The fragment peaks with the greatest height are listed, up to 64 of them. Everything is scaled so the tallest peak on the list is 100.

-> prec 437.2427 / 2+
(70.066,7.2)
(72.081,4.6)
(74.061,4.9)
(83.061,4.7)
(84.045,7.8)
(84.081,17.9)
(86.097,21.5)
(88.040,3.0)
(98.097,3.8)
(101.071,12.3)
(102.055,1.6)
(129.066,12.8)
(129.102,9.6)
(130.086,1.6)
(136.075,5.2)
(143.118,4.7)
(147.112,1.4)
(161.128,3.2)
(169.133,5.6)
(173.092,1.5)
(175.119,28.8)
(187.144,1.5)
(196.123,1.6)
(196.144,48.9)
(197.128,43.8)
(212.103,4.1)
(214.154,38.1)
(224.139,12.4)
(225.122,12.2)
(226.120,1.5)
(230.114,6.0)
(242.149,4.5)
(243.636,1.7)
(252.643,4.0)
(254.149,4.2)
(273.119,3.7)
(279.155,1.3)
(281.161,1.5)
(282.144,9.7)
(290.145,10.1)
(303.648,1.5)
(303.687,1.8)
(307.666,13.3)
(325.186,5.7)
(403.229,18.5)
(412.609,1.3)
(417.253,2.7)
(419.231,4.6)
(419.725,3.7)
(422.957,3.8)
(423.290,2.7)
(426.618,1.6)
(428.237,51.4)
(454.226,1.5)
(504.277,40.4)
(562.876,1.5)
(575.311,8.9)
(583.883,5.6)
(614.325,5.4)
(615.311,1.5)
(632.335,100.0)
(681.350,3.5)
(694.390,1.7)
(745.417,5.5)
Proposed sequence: QIGATLDR
ID confidence: 99%
Mods: none
Formula: C36H64N12O13
Theoretical neutral mass: 872.4716 Da
Precursor mass error: -0.8 ppm
Explained intensity: 68%
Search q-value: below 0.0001
Neutral mass: 872.471 Da
Order not shown by the fragments: none
Ion assignments:
(70.066,7.2) "?"
(72.081,4.6) "?"
(74.061,4.9) "immonium T"
(83.061,4.7) "?"
(84.045,7.8) "immonium Q-NH3"
(84.081,17.9) "?"
(86.097,21.5) "immonium L/I"
(88.040,3.0) "immonium D"
(98.097,3.8) "?"
(101.071,12.3) "a1"
(102.055,1.6) "?"
(129.066,12.8) "int. GA"
(129.102,9.6) "?"
(130.086,1.6) "?"
(136.075,5.2) "?"
(143.118,4.7) "?"
(147.112,1.4) "?"
(161.128,3.2) "?"
(169.133,5.6) "?"
(173.092,1.5) "int. AT"
(175.119,28.8) "y1"
(187.144,1.5) "?"
(196.123,1.6) "?"
(196.144,48.9) "?"
(197.128,43.8) "?"
(212.103,4.1) "int. GAT-H2O"
(214.154,38.1) "a2"
(224.139,12.4) "b2-H2O"
(225.122,12.2) "b2-NH3"
(226.120,1.5) "?"
(230.114,6.0) "int. GAT"
(242.149,4.5) "b2"
(243.636,1.7) "y4-H2O^2"
(252.643,4.0) "y4^2"
(254.149,4.2) "?"
(273.119,3.7) "y2-NH3"
(279.155,1.3) "y5-H2O^2"
(281.161,1.5) "b3-H2O"
(282.144,9.7) "b3-NH3"
(290.145,10.1) "y2"
(303.648,1.5) "?"
(303.687,1.8) "?"
(307.666,13.3) "y6-H2O^2"
(325.186,5.7) "?"
(403.229,18.5) "y3"
(412.609,1.3) "?"
(417.253,2.7) "?"
(419.231,4.6) "?"
(419.725,3.7) "?"
(422.957,3.8) "?"
(423.290,2.7) "?"
(426.618,1.6) "?"
(428.237,51.4) "prec-H2O^2"
(454.226,1.5) "b5-NH3"
(504.277,40.4) "y4"
(562.876,1.5) "?"
(575.311,8.9) "y5"
(583.883,5.6) "?"
(614.325,5.4) "y6-H2O"
(615.311,1.5) "y6-NH3"
(632.335,100.0) "y6"
(681.350,3.5) "b7-H2O"
(694.390,1.7) "?"
(745.417,5.5) "y7"

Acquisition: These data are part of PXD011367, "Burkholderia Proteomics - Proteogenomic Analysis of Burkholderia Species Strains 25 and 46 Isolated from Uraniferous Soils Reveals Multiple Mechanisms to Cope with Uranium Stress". Species sampled: Burkholderia sp. H5.7(2011). Two Burkholderia strains isolated from uranium-contaminated soil were grown in microcosms with or without uranyl nitrate to study how they cope with uranium stress. Cell proteomes from treated and untreated cultures at day 1, the time of maximum uranium depletion, were compared by label-free shotgun proteomics alongside genome sequencing. The sample: strain: SRS-46; genome: SAMN08567954; material: cells; treatment: uranyl nitrate; dose: 1000 µM uranium; time: 1 day; medium: 4 M medium with 0.04% yeast extract. Proteins were subjected to digestion with trypsin. Measurements were performed with Q Exactive as the instrument.